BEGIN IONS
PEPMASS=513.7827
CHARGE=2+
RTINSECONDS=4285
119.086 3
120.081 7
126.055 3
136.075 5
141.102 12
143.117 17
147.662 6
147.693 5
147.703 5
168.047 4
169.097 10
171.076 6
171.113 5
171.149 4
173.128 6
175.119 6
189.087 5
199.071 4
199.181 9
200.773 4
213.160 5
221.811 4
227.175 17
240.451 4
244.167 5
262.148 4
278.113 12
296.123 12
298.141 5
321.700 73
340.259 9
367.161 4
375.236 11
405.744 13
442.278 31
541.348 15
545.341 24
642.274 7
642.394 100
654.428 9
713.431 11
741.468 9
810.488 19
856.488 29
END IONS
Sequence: ESPAPGIISR
Probability: 99%
Other possibilities: -
Theoretical neutral mass: 1025.5506 Da; Precursor mass error: +0.3 ppm; Intensity explained: 64%; Backbone bonds with an ion: 7 of 9; Protein's organism: Arabidopsis thaliana; Specificity: one end was not made by the enzyme
Fragment matches: 141.102: internal-PA-CO | 143.117: internal-GI-CO | 169.097: internal-PA | 171.113: internal-GI | 175.119: y1 | 189.087: a2 | 199.071: b2-H2O | 199.181: internal-II-CO | 227.175: internal-II | 262.148: y2 | 296.123: b3-H2O | 321.700: y6++ | 367.161: b4-H2O | 375.236: y3 | 405.744: y8++ | 545.341: y5 | 642.394: y6 | 713.431: y7 | 810.488: y8

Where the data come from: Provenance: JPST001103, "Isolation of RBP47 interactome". Sample origin: Arabidopsis thaliana. Digestion protease: trypsin. These spectra were measured on LTQ Orbitrap.